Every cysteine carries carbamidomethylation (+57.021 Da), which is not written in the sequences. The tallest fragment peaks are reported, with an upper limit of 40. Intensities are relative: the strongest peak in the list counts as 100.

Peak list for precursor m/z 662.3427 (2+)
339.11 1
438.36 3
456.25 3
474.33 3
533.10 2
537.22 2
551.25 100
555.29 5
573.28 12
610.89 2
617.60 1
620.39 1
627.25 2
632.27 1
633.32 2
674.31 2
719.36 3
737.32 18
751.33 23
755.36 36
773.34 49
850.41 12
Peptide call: SLSSVVTVPSSNF (confidence 0.90)
Modified residues: none; Formula: C58H94N14O21; Monoisotopic mass: 1322.6718 Da; Precursor mass error: -0.7 ppm; Matched intensity: 87%; Bonds covered: 4 of 12; Source protein: Immunoglobulin heavy constant gamma 2 (IGHG2, P01859); Position in protein: 64-76
Peak identities: [(551.25, "y5+"), (773.34, "b8+"), (755.36, "b8-H2O+"), (751.33, "y7+"), (573.28, "b6+"), (850.41, "y8+"), (555.29, "b6-H2O+"), (474.33, "b5+"), (456.25, "b5-H2O+"), (674.31, "b7+"), (632.27, "y6-H2O+")]

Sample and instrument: Species sampled: Homo sapiens. Conditions of this sample: material: plasma; extract: pull-down eluate, SDS-PAGE gel band, trypsin and chymotrypsin in-gel digest; fraction: gel spot 14. Digestion was done with chymotrypsin. Precursors were fragmented using CID; instrument: LTQ Orbitrap. The fragment scans are low resolution (about ±0.5 m/z).